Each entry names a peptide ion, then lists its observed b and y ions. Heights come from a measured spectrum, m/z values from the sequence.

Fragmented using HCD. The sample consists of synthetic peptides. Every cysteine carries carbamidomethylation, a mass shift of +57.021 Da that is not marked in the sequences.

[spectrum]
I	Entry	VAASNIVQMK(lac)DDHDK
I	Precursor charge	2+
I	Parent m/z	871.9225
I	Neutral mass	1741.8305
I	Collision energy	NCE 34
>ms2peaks
147.113 / 5 (y(1))
171.113 / 50 (b(2))
242.150 / 22 (b(3))
262.140 / 9 (y(2))
329.182 / 7 (b(4))
399.199 / 40 (y(3))
443.225 / 14 (b(5))
514.226 / 24 (y(4))
556.309 / 18 (b(6))
594.272 / 2 (y(9)++)
629.253 / 25 (y(5))
655.377 / 3 (b(7))
751.351 / 3 (y(12)++)
783.436 / 1 (b(8))
829.369 / 30 (y(6))
960.409 / 45 (y(7))
1088.468 / 36 (y(8))
1187.536 / 100 (y(9))
1229.620 / 3 (b(11))
1300.620 / 19 (y(10))
1414.663 / 14 (y(11))
1501.695 / 11 (y(12))
1572.732 / 6 (y(13))

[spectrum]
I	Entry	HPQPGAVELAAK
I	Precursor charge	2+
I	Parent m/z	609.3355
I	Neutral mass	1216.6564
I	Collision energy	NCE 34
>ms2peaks
147.113 / 25 (y(1))
218.150 / 40 (y(2))
235.119 / 61 (b(2))
289.187 / 15 (y(3))
294.648 / 1 (b(6)++)
344.182 / 3 (b(7)++)
363.178 / 10 (b(3))
402.271 / 12 (y(4))
408.704 / 6 (b(8)++)
428.250 / 6 (y(9)++)
465.246 / 3 (b(9)++)
500.764 / 2 (b(10)++)
531.314 / 8 (y(5))
536.283 / 1 (b(11)++)
540.806 / 7 (y(11)++)
588.289 / 8 (b(6))
630.382 / 4 (y(6))
687.357 / 16 (b(7))
701.419 / 2 (y(7))
758.441 / 8 (y(8))
816.400 / 28 (b(8))
855.493 / 100 (y(9))
929.484 / 7 (b(9))
983.552 / 8 (y(10))
1000.521 / 8 (b(10))
1071.558 / 6 (b(11))
1080.605 / 18 (y(11))

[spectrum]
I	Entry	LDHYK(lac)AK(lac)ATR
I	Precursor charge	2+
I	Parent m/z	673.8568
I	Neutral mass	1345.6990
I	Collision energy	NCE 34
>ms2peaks
175.119 / 16 (y(1))
229.118 / 2 (b(2))
276.167 / 5 (y(2))
347.204 / 10 (y(3))
366.177 / 41 (b(3))
491.272 / 3 (y(7)++)
529.241 / 7 (b(4))
547.320 / 12 (y(4))
559.801 / 77 (y(8)++)
586.801 / 1 (b(9)++)
617.315 / 18 (y(9)++)
618.357 / 44 (y(5))
729.357 / 7 (b(5))
800.394 / 5 (b(6))
818.473 / 73 (y(6))
981.536 / 100 (y(7))
1000.510 / 3 (b(7))
1071.547 / 2 (b(8))
1118.595 / 9 (y(8))
1233.622 / 3 (y(9))

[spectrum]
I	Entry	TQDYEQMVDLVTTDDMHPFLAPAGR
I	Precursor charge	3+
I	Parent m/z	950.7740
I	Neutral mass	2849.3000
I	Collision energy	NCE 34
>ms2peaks
175.119 / 85 (y(1))
230.114 / 25 (b(2))
345.140 / 47 (b(3))
400.230 / 39 (y(4))
471.267 / 21 (y(5))
764.864 / 16 (y(14)++)
828.473 / 100 (y(8))
928.454 / 17 (y(17)++)
965.532 / 14 (y(9))
1096.572 / 14 (y(10))
1274.572 / 13 (b(22)++)
1326.626 / 10 (y(12))
1427.674 / 24 (y(13))
1528.721 / 46 (y(14))

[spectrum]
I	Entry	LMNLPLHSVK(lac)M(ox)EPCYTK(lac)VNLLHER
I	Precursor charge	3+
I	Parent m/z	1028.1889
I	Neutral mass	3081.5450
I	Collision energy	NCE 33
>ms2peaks
175.119 / 72 (y(1))
245.132 / 62 (b(2))
304.162 / 32 (y(2))
359.175 / 96 (b(3))
441.220 / 57 (y(3))
472.259 / 29 (b(4))
554.305 / 48 (y(4))
781.432 / 100 (y(6))
880.500 / 95 (y(7))
1080.616 / 54 (y(8))
1181.664 / 90 (y(9))
1205.671 / 39 (b(10))
1344.727 / 57 (y(10))
1481.749 / 42 (b(12))